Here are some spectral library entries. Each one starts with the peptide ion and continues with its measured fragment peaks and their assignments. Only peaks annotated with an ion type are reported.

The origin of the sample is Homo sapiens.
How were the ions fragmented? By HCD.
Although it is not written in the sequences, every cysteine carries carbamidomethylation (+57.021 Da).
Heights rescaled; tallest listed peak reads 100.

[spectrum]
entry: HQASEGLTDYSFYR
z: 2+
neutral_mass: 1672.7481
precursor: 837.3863
M/Z	Intensity	Annotation
735.35	100.00	y5
110.07	90.23	immonium H
1408.65	76.32	y12
266.13	72.07	b2
249.10	65.19	b2-NH3
1121.53	40.53	y9
1337.61	35.01	y11
319.15	30.25	b3-H2O
951.42	27.59	y7
248.12	21.36	b2-H2O
175.12	17.75	y1
572.29	17.38	y4
759.85	16.06	y13-H2O++
337.16	13.64	b3
850.38	11.44	y6
1064.50	6.57	y8
553.24	6.47	b5
535.23	5.26	b5-H2O
274.10	5.25	SEG internal
1250.59	5.13	y10
828.89	4.93	parent-NH3++
406.18	4.90	b4-H2O
660.31	4.28	y11-H2O++
136.08	3.76	immonium Y
610.26	3.39	b6
321.16	3.04	y2-NH3
200.10	2.91	QA internal
120.08	2.15	immonium F
Reliability: confident

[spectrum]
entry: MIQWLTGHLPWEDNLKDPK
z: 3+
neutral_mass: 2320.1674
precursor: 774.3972
M/Z	Intensity	Annotation
244.16	100.00	y2
217.14	53.32	a2
1241.61	25.27	y10
373.19	22.94	b3
1039.51	17.16	b17++
226.15	16.28	y2-H2O
908.93	14.70	b15-H2O++
245.13	14.25	b2
975.00	13.42	y16++
881.96	7.94	y15++
559.27	7.87	b4
409.22	7.74	LTGH internal
1080.57	7.65	b9
296.13	7.35	TGH internal
917.94	6.94	b15++
825.41	5.93	y14++
428.23	5.62	IQW internal
968.48	5.47	b8 M+1
967.47	5.41	b8
242.15	5.11	IQ internal
714.41	4.58	y6
755.33	4.55	PWEDNL internal
471.25	4.49	DNLK internal
Reliability: confident

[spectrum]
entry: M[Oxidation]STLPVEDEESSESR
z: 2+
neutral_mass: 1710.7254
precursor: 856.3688
M/Z	Intensity	Annotation
1263.53	100.00	y11
318.11	36.77	b3-H2O
235.07	33.57	b2
431.19	15.75	b4-H2O
336.12	14.40	b3
632.27	13.20	y11++
1067.41	12.38	y9
938.37	7.86	y8
1376.62	7.25	y12
823.34	6.16	y7
1166.48	5.26	y10
217.06	5.26	b2-H2O
421.21	5.12	a4
449.20	4.43	b4
262.15	4.38	y2
565.26	4.02	y5
1478.66	3.82	y13 M+1
694.30	3.78	y6
688.81	3.67	y12++
197.13	3.43	PV internal
1477.66	3.34	y13
207.08	3.16	a2
169.13	2.97	PV-CO internal
175.12	2.79	y1
215.14	2.48	TL internal
1245.52	2.31	y11-H2O
171.08	2.17	b2-CH4SO
231.10	2.11	EE-CO internal
272.12	1.89	b3-CH4SO
441.19	1.83	PVED internal
308.13	1.82	a3
1246.50	1.79	y11-NH3
259.09	1.69	EE internal
478.22	1.63	y4
730.83	1.53	y13-NH3++
Reliability: confident

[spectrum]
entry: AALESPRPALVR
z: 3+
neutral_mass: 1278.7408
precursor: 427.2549
M/Z	Intensity	Annotation
569.34	100.00	y10++
448.28	65.28	y8++
512.80	59.72	y9++
115.09	59.28	a2
604.86	37.94	y11++
175.12	35.45	y1
143.08	29.30	b2
555.36	17.69	y5
215.14	12.70	LE-CO internal
157.13	12.59	AL-CO internal
404.76	11.07	y7++
243.13	10.42	LE internal
396.25	9.71	y7-NH3++
102.06	6.33	immonium E
878.52	5.08	y8-NH3
791.48	4.76	y7-NH3
185.13	4.54	AL internal
189.09	4.28	ES-CO internal
257.16	4.20	y2-NH3
158.09	2.63	y1-NH3
560.34	2.04	y10-H2O++
217.08	1.86	ES internal
439.27	1.82	y8-H2O++
256.16	1.73	b3
387.27	1.70	y3
Reliability: confident

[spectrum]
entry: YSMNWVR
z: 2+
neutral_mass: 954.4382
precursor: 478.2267
M/Z	Intensity	Annotation
136.08	100.00	immonium Y
792.38	55.52	y6
705.35	38.04	y5
223.11	24.24	a2
574.31	22.52	y4
175.12	12.14	y1
104.05	9.89	immonium M
251.10	9.41	b2
460.27	8.65	y3
274.19	5.97	y2
159.09	3.92	immonium W
774.37	3.87	y6-H2O
775.36	3.53	y6-NH3
557.28	3.26	y4-NH3
191.08	2.59	SM-CO internal
233.09	2.50	b2-H2O
246.09	2.16	MN internal
688.32	2.06	y5-NH3
333.12	1.79	SMN internal
257.16	1.77	y2-NH3
432.17	1.77	MNW internal
443.24	1.73	y3-NH3
301.13	1.49	NW internal
519.20	1.15	SMNW internal
364.13	1.13	b3-H2O
219.08	1.11	SM internal
158.09	1.04	y1-NH3
Reliability: confident